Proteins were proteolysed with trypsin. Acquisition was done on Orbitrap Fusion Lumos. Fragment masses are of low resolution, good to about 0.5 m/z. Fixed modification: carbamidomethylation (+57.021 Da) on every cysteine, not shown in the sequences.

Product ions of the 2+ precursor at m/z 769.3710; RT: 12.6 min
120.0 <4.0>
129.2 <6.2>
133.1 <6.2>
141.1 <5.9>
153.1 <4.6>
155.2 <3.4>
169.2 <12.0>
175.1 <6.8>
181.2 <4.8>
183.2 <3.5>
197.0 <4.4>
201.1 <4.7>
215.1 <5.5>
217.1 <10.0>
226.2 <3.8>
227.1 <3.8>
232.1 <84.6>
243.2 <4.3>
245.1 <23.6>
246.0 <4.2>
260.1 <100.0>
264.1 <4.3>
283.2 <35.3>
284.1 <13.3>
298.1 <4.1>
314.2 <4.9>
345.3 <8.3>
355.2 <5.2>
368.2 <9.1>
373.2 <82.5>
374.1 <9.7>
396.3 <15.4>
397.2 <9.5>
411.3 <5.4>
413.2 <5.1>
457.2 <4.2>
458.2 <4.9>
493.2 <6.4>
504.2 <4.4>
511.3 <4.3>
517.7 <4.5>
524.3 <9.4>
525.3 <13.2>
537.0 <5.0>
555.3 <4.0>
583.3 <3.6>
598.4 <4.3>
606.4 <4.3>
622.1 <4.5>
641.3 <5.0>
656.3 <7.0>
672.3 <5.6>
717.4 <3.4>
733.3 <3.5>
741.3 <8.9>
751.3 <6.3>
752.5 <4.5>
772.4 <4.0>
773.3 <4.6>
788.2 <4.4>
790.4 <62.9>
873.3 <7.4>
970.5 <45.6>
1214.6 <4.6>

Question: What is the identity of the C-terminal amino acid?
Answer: Arginine, written R.

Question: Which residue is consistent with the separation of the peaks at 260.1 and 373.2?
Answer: That is a gap of 113.1, so it matches leucine or isoleucine (L/I) (residue mass 113.1).

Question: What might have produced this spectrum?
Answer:
#1 CVLMPM(+15.99)PSLGFNR [98%]

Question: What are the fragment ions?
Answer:
- 175.1: y1
- 493.2: y4
- 606.4: y5
- 790.4: y7
- 517.7: y9(2+)
- 260.1: b2
- 373.2: b3
- 504.2: b4
- 772.4: y7-H2O
- 773.3: y7-NH3
- 355.2: b3-H2O
- 133.1: a1
- 232.1: a2
- 345.3: a3
- 120.0: Imm-F
- 374.1: b3 iso1

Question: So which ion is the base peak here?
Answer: The peak at m/z 260.1 is assigned to b2, which represents the first 2 residues (CV), charge 1+.

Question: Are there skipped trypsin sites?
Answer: None.